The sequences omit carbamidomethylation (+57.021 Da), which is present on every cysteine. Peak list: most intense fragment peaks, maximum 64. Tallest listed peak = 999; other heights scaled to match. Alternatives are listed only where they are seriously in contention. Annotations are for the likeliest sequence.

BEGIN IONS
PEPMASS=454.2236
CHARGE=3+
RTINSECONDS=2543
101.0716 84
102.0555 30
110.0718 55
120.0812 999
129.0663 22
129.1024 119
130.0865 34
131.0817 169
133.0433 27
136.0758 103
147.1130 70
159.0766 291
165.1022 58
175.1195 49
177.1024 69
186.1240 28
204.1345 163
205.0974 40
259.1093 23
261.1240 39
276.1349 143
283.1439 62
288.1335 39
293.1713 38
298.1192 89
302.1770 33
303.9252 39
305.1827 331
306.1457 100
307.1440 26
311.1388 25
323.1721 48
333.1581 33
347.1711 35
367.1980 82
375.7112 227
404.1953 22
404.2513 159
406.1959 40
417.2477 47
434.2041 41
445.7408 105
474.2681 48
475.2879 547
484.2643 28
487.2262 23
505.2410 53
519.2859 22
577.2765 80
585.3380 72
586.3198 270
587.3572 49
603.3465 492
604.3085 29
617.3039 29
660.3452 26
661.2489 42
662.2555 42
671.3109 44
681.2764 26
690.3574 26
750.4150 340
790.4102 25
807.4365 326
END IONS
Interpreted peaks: y1 (175.1195), y3 (417.2477), y4 (577.2765), y5 (690.3574), b5 (671.3109), a1 (101.0716), immonium E (102.0555), immonium C(cam) (133.0433)
Best hit: QRQEELCLER (prob. 0.90)
Molecular formula: C54H93N19O20S
Calculated mass: 1359.6565 Da
Precursor mass error: -5.5 ppm
Cleavages seen: 4 of 9
Source protein: Retinol-binding protein 4 (Rbp4, Q00724)
Protein positions: 172-181
Taxon: Mus musculus
Order taken from the database: Q1-E5, L8-E9
Likely co-fragmented peptide: TGFQAVTGK (2+), giving y1 (147.1130), b2 (159.0766), y2 (204.1345), y3 (305.1827), b3 (306.1457), y4 (404.2513), b4 (434.2041), y5 (475.2879), b5 (505.2410), y6 (603.3465), b6 (604.3085), y7 (750.4150), y8 (807.4365)

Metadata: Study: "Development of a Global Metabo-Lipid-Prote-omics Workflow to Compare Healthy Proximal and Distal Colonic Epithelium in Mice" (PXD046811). Species sampled: Mus musculus. Conditions of this sample: genotype: wild type; health: healthy. Cleavage enzyme: trypsin. Spectra were acquired by HCD fragmentation; the instrument was Q Exactive HF-X.